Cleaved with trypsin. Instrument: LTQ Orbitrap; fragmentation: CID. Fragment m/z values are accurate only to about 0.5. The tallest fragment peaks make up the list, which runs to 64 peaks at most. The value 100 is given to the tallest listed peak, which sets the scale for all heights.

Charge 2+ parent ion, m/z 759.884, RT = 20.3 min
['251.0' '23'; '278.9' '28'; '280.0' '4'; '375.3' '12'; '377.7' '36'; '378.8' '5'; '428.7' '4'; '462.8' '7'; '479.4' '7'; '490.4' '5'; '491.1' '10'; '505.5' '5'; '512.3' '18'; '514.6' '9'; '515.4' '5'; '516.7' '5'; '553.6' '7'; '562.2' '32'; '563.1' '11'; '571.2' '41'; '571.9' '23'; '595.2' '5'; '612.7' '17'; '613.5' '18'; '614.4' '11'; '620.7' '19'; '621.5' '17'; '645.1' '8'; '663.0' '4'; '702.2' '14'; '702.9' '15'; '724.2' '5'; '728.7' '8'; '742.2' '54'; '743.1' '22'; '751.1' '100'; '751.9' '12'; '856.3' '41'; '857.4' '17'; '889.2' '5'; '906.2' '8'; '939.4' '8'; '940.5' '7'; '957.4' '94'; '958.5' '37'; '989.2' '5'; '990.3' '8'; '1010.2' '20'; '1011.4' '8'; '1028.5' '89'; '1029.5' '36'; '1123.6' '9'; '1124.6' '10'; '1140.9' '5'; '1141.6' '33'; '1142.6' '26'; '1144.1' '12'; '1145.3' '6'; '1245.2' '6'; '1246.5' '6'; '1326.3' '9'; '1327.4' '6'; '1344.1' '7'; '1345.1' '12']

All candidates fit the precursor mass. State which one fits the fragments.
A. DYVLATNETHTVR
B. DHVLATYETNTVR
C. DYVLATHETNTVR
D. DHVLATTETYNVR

Choice A (DYVLATNETHTVR). b and y ions with a match: 23 for A, 6 for B, 20 for C and 3 for D.

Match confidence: 0.99
Ions assigned: 751.1 = precursor-H2O 2+ | 957.4 = y8 | 1028.5 = y9 | 742.2 = y6 | 856.3 = y7 | 571.2 = y10 2+ | 958.5 = y8 isotope | 1029.5 = y9 isotope | 1141.6 = y10 | 562.2 = b5 | 278.9 = b2 | 1142.6 = y10 isotope | 251.0 = a2 | 743.1 = y6 isotope | 620.7 = y11 2+ | 512.3 = y4 | 857.4 = y7 isotope | 702.2 = y12 2+ | 375.3 = y3 | 563.1 = b5 isotope | 491.1 = b4 | 514.6 = y9 2+ | 1123.6 = y10-H2O | 939.4 = y8-H2O | 645.1 = b6-H2O | 906.2 = b8 | 990.3 = b9-NH3 | 479.4 = y8 2+ | 989.2 = b9-H2O | 595.2 = y5-H2O | 889.2 = b8-NH3 | 724.2 = y6-H2O | 428.7 = y7 2+